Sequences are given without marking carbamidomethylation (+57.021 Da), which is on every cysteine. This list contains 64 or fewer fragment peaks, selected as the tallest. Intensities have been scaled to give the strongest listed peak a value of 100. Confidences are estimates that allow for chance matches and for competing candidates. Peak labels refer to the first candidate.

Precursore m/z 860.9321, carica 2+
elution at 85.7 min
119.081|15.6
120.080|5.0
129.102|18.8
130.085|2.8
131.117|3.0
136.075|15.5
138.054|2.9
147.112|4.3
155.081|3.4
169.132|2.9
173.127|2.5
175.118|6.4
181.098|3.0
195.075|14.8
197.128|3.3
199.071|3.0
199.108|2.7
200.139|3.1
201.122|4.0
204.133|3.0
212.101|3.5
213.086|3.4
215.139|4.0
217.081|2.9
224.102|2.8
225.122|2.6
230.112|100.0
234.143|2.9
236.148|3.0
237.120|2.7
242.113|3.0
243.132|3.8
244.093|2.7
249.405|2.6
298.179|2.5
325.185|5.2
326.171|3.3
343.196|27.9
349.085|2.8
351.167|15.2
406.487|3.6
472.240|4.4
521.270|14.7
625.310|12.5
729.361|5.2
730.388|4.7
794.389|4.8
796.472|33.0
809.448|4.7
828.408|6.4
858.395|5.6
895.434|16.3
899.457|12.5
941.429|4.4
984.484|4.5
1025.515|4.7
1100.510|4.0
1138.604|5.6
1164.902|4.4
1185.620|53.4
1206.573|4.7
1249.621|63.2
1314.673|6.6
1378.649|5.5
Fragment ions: y1 +K 147.112 | y2 +G 204.133 | y3 +M(ox) 351.167 | y5 +GI 521.270 | y7 +CL 794.389 | y8 +T 895.434 | y12 1249.621 | y12^2 625.310 | y13 +E 1378.649 | b2 +TQ 230.112 | b3 +I 343.196 | b4 +E 472.240 | y1-18 129.102 | y1-17 130.085 | y7-64 730.388 | y12-64 1185.620 | y13-64 1314.673 | b2-18 212.101 | b2-17 213.086 | b3-18 325.185 | b3-17 326.171 | int(PG) 155.081 | int(SI-28) 173.127 | int(IT-18) 197.128 | int(SI) 201.122 | int(IT) 215.139 | int(PGS-18) 224.102 | int(IE-18) 225.122 | int(PGS) 242.113 | int(IE) 243.132
Interpretation: TQIEPGSITCLGIM(ox)GK
Confidence: very strong, 99%
Molecular formula: C72H125N19O25S2
Precursor error: -2.3 ppm
Bond coverage: 9 of 15
Source protein: peptidyl-tRNA hydrolase (MEDL_49357, A0A8S3U458)
Order not fixed by the main ion series: T1-Q2, P5-I8, C10-L11, G12-I13

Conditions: Taxon: Mytilus edulis. Recorded for this sample: material: digestive gland mitochondria; extract: phosphoprotein enrichment; treatment: normoxic control. Digestion enzyme: trypsin. The measurements were made on Q Exactive.